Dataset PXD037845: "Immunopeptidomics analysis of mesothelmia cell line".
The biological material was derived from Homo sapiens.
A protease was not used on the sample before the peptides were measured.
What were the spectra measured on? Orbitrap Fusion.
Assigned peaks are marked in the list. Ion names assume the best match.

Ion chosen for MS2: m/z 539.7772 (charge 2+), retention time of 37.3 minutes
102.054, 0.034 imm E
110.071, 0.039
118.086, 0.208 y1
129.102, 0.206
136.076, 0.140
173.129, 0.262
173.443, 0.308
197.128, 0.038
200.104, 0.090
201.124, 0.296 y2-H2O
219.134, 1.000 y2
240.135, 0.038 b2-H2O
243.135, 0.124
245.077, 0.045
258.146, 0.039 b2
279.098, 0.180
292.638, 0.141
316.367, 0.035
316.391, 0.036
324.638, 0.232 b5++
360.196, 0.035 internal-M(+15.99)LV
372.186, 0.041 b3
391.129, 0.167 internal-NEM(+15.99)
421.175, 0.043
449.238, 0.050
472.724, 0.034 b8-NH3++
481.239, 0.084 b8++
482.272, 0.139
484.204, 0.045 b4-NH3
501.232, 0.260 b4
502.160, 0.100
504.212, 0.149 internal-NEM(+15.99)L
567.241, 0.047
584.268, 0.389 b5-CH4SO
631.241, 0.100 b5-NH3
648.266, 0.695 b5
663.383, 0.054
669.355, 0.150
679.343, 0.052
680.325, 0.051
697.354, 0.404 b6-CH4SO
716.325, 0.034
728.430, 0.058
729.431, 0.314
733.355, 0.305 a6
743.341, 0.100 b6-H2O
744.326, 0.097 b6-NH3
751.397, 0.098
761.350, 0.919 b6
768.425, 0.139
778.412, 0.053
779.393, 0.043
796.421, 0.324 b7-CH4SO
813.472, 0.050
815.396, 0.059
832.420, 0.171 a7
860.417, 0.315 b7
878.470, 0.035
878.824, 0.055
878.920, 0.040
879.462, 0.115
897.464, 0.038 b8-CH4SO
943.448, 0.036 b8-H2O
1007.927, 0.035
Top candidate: KENEM(+15.99)LVTV [99%]
Molecular formula: C45H79N11O17S; Calculated mass: 1077.5376 Da; Bond coverage: 7 of 8; Protein's organism: Homo sapiens; Neutral mass: 1077.540 Da; Stretches of unproven order: K1-E2